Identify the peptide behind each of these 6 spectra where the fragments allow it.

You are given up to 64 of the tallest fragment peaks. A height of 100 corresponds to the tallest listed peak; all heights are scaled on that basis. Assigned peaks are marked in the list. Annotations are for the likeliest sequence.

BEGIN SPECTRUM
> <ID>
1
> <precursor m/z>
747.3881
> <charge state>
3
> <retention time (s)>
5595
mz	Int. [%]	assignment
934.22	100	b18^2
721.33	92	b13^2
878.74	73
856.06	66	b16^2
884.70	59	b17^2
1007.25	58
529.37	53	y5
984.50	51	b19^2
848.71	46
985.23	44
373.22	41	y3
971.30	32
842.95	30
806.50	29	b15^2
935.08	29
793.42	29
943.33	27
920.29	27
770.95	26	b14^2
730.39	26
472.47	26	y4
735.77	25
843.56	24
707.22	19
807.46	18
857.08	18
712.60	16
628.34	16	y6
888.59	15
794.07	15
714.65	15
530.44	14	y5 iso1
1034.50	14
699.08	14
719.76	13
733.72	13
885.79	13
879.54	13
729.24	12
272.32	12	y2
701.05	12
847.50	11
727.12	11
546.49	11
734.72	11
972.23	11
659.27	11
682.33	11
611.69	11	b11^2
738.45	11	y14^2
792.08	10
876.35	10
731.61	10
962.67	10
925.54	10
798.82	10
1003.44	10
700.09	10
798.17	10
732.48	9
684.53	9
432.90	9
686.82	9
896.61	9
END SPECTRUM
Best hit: SHNVVINEEAQYGVAVGVTPR isolated at M+1 (prob. 90%)
Formula: C97H155N29O32
Theoretical neutral mass: 2238.1393 Da

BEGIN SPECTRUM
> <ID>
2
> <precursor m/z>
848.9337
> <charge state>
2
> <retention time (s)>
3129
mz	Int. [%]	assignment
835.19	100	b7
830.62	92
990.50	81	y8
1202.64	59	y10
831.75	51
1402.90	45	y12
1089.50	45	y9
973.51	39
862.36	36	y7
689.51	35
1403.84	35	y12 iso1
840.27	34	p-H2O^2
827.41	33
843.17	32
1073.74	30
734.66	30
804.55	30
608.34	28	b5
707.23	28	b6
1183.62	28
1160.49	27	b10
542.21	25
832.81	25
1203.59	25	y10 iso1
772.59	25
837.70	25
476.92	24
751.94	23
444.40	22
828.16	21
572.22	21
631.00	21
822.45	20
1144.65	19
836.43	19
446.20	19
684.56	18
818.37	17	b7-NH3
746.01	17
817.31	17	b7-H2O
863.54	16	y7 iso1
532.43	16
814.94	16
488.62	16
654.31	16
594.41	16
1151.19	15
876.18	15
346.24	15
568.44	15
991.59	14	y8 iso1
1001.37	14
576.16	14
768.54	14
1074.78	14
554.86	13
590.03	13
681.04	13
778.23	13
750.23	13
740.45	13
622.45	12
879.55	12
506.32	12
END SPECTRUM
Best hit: FM[+15.9949]SILVQPLDATW[+31.9898]K (prob. 35%) or something unlisted (prob. 65%)

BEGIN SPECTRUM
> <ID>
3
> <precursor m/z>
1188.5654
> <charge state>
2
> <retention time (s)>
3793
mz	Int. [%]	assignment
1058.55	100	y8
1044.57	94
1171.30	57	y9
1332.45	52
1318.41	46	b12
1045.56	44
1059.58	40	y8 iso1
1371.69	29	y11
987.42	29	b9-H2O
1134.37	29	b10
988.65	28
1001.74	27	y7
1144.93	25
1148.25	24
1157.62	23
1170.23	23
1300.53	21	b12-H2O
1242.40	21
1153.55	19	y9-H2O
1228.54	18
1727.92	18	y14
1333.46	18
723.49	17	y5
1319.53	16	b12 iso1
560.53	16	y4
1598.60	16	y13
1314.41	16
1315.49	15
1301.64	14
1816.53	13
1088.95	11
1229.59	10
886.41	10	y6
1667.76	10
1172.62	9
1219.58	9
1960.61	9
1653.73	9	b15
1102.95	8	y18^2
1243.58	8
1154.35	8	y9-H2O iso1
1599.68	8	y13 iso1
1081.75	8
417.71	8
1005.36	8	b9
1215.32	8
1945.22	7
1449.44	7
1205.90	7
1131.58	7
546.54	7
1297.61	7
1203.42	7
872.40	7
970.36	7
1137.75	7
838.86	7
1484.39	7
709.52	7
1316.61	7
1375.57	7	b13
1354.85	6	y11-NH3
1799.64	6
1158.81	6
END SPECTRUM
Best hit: TADYVVENLEALGDYYE[+14.0157]IER (prob. 55%) or TADYVVENLEALGDYYEIE[+14.0157]R (prob. 30%) or something unlisted (prob. 15%)

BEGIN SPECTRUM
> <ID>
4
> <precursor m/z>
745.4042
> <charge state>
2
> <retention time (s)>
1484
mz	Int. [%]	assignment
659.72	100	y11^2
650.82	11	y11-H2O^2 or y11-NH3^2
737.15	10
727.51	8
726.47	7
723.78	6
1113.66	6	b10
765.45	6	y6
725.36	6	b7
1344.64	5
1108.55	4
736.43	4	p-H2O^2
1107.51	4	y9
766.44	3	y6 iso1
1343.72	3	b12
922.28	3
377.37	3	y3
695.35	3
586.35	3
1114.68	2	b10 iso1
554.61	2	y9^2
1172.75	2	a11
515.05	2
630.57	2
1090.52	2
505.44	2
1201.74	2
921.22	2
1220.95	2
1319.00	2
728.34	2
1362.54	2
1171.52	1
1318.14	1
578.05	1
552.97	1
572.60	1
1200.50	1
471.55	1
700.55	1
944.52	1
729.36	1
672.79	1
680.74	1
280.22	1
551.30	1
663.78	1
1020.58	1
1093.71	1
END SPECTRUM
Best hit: TAPISVRPYQSE[+14.0157]K (prob. 90%)
Formula: C66H108N18O21
Theoretical neutral mass: 1488.7936 Da

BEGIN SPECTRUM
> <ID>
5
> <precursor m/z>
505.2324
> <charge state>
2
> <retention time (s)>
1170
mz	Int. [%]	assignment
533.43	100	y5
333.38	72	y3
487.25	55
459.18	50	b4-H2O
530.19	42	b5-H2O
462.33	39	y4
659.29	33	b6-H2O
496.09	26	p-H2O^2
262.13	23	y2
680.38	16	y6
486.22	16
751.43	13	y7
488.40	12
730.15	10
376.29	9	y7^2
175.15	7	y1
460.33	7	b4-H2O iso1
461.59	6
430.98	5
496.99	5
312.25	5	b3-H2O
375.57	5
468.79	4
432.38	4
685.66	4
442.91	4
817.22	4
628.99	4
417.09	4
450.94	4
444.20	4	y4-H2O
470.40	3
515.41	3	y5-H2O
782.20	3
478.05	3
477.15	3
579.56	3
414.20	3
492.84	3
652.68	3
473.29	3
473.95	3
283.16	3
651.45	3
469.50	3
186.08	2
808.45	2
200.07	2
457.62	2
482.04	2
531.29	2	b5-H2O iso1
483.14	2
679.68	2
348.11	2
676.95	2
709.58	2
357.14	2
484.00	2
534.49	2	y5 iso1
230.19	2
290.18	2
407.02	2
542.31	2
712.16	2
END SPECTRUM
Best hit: EEAFAQ[+0.9840]ASR (prob. 99%)
Formula: C42H64N12O17
Theoretical neutral mass: 1008.4512 Da

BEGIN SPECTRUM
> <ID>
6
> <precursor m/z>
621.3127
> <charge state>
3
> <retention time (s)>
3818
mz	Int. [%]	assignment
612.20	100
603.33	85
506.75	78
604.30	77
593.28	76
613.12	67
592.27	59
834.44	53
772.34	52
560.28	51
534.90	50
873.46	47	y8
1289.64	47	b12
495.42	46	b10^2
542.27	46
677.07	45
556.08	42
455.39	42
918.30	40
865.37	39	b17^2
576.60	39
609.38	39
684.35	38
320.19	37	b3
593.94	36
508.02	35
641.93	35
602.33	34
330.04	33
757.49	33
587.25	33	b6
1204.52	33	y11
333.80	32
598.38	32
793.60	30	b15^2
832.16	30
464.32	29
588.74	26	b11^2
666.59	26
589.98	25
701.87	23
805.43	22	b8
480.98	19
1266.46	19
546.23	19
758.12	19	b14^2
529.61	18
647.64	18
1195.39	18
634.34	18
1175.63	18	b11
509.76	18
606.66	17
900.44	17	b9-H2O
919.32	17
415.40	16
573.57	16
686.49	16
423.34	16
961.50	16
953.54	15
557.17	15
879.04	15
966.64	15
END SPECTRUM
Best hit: YGVPVAAFLAWNPQAGSN (prob. 90%)
Formula: C87H124N22O24
Theoretical neutral mass: 1860.9159 Da
Specificity: one end was not made by the enzyme

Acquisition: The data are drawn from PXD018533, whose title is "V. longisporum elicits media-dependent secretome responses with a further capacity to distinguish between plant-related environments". The sample was obtained from Verticillium longisporum. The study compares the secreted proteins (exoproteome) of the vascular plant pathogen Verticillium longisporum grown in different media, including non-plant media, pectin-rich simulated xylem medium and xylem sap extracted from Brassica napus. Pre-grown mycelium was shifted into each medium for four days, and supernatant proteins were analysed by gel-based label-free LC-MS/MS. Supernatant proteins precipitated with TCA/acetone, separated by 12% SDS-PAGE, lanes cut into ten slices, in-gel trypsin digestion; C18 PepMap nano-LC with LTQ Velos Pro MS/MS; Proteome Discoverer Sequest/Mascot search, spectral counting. The sample: strain: Vl43; material: culture supernatant (exoproteome); medium: simulated xylem medium; time: 4 days in test medium after 4 days pre-culture. Protease for the digest: trypsin. Recorded with CID fragmentation (instrument: LTQ Orbitrap Velos). Fragment m/z values are accurate only to about 0.5.